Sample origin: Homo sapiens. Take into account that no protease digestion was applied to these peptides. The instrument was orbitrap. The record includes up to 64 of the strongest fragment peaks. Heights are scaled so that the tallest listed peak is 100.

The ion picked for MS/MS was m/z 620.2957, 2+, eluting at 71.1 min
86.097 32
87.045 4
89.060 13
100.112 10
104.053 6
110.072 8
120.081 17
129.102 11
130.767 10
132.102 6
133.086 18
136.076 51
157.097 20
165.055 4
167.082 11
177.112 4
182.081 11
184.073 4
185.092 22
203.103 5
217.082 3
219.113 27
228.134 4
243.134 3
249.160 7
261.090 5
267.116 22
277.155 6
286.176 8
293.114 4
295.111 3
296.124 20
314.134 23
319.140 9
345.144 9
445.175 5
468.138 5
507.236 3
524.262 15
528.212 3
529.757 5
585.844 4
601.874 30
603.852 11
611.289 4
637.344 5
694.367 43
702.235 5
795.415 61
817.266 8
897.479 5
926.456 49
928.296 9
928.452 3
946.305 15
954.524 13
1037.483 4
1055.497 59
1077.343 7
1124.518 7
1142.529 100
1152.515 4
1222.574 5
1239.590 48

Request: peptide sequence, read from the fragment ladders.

The precursor m/z of 620.2957 at charge 2+ translates to a neutral mass of 1238.577 Da.

The y series is read from the C-terminus and starts from water plus a proton (19.018):
y1 182.081: +163.063 = Y
y3 524.262: +342.181 = a gap that could be R + W
y4 637.344: +113.082 = L/I
y5 694.367: +57.023 = G
y6 795.415: +101.048 = T
y7 926.456: +131.041 = M
y8 1055.497: +129.041 = E
y9 1142.529: +87.032 = S
From the final y ion to the whole peptide (MH+): 97.06 = P

b-ion series, N-terminus onward, starting at 1.007 (a proton):
b2 185.092: +184.085 = a gap that could be P + S
b3 314.134: +129.042 = E
b4 445.175: +131.041 = M

So far the sequence reads PSEMTGL{342.181}Y, with masses in place of the unread parts. Read L as L or I.

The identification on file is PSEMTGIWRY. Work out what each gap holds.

342.181 Da is WR, whose residues add up to 342.180.
The peptide's calculated mass is 1238.575 Da.

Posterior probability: 0.99
Peak labels: y1 (182.081); y3 (524.262); y4 (637.344); y5 (694.367); y6 (795.415); y7 (926.456); y8 (1055.497); y9 (1142.529); b2 (185.092); b3 (314.134); b4 (445.175); b9(2+) (529.757); y3-NH3 (507.236); y8-H2O (1037.483); y9-H2O (1124.518); b2-H2O (167.082); b3-H2O (296.124); b5-H2O (528.212); a2 (157.097); precursor-H2O(2+) (611.289); precursor (1239.590); int. SE (217.082); int. EM (261.090); Imm-L/I (86.097); Imm-M (104.053); Imm-Y (136.076)